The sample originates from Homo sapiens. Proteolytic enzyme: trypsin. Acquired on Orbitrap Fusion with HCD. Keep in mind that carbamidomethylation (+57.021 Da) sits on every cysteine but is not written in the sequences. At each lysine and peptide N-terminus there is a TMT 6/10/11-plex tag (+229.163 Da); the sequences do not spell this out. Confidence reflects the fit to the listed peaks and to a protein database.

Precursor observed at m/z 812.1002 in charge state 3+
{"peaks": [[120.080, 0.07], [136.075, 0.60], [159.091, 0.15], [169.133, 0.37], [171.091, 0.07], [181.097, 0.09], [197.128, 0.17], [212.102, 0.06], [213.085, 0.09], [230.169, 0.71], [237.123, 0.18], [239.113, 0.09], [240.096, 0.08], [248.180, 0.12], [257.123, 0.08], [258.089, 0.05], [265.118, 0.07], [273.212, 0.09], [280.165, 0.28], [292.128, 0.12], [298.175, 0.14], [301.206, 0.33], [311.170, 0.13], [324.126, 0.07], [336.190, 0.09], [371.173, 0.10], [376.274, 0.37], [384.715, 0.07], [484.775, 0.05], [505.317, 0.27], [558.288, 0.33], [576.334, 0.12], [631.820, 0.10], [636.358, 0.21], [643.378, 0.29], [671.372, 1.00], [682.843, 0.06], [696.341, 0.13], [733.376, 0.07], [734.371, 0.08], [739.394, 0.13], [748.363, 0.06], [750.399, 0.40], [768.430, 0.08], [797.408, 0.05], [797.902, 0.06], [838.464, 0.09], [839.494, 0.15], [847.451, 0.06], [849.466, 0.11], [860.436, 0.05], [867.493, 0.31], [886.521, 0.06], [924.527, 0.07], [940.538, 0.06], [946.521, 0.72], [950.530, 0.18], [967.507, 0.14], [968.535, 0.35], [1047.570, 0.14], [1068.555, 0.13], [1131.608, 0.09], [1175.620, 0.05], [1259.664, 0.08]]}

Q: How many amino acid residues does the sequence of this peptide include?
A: A total of 17 residues.

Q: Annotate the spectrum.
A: 136.075 (imm. Y), 169.133 (int. PV-CO), 197.128 (int. PV), 230.169 (intact tag), 237.123 (int. TY-CO), 257.123 (int. QQ), 258.089 (int. PC), 265.118 (int. TY), 273.212 (a1), 280.165 (int. PVT-H2O), 292.128 (int. YQ), 298.175 (int. PVT), 301.206 (b1), 311.170 (int. PVN), 371.173 (int. PCL), 376.274 (y1), 505.317 (y2), 558.288 (b3), 636.358 (y3), 643.378 (a4), 671.372 (b4), 733.376 (y4-NH3), 750.399 (y4), 768.430 (b5), 839.494 (a6), 849.466 (y5), 867.493 (b6), 946.521 (y6), 950.530 (b7-H2O), 968.535 (b7), 1047.570 (y7), 1131.608 (b8), 1175.620 (y8), 1259.664 (b9)

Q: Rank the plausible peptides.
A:
* APCLPVTYQQTPVNMEK 0.99

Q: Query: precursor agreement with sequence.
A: Theoretical m/z 812.1007; mass error -0.6 ppm.

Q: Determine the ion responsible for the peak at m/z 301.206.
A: Peak m/z 301.206 -> b1: the first residue (A), charge 1+.

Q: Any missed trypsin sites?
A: No missed sites.

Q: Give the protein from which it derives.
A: Mitotic checkpoint serine/threonine-protein kinase BUB1 (BUB1, O43683), residues 337 to 353.